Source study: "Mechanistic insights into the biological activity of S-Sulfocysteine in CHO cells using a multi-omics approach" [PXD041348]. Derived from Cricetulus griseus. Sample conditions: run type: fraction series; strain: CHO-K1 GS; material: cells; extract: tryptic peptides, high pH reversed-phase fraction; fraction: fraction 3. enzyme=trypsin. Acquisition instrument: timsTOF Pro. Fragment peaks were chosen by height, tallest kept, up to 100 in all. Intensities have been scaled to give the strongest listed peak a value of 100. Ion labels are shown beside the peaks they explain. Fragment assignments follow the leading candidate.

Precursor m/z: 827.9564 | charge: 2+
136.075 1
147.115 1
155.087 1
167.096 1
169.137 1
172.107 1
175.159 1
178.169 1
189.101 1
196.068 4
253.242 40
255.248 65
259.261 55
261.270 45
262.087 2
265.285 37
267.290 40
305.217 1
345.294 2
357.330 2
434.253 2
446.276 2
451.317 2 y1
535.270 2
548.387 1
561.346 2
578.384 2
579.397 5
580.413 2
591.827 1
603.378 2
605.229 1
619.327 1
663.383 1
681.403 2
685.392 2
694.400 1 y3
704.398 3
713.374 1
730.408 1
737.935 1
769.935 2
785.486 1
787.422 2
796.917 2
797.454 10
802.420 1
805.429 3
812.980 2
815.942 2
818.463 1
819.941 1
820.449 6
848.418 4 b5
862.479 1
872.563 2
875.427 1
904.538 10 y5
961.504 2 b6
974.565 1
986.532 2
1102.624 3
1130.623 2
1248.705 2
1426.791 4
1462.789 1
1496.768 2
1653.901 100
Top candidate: [+304.2071]-AC[+57.0215]TNPIDQK[+304.2071] (confidence 0.60)
Neutral mass: 1653.898 Da